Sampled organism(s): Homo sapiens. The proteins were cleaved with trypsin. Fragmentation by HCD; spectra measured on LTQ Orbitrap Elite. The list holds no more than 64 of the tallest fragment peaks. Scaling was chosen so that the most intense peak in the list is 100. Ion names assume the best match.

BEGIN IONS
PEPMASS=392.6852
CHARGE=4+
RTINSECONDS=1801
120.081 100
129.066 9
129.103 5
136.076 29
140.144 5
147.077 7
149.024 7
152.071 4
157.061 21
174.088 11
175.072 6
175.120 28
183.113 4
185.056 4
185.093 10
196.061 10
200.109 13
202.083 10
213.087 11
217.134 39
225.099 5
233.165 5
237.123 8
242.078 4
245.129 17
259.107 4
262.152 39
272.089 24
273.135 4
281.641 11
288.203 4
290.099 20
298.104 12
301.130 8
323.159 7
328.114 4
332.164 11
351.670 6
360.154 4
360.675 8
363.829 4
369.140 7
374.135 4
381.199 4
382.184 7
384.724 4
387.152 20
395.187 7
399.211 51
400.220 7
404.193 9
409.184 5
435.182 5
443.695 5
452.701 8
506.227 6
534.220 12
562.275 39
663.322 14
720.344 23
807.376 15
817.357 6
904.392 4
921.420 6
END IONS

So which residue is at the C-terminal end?
Arginine, written R.

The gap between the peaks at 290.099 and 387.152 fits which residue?
The spacing comes out at 97.053. That corresponds to proline (P), residue mass 97.053.

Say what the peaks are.
* 120.081 = immonium F
* 136.076 = immonium Y
* 147.077 = a2
* 157.061 = b2-H2O
* 174.088 = NS-CO internal
* 175.072 = b2
* 175.120 = y1
* 185.093 = DP-CO internal
* 200.109 = y3 2+
* 202.083 = NS internal
* 213.087 = DP internal
* 217.134 = PF-CO internal
* 225.099 = HS internal
* 245.129 = PF internal
* 259.107 = NSG internal
* 262.152 = y2
* 272.089 = b3-H2O
* 273.135 = YH-CO internal
* 281.641 = y4 2+
* 290.099 = b3
* 301.130 = YH internal
* 323.159 = y5-H2O 2+
* 332.164 = y5 2+
* 351.670 = y6-H2O 2+
* 360.154 = DPF internal
* 360.675 = y6 2+
* 369.140 = b4-H2O
* 381.199 = y3-H2O
* 382.184 = y3-NH3
* 387.152 = b4
* 395.187 = y7-H2O 2+
* 399.211 = y3
* 404.193 = y7 2+
* 452.701 = y8-NH3 2+
* 506.227 = a5
* 534.220 = b5
* 562.275 = y4
* 663.322 = y5
* 720.344 = y6
* 807.376 = y7
* 904.392 = y8-NH3
* 921.420 = y8

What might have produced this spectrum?
SSDPFLNSGTYHSR
Certainty: confident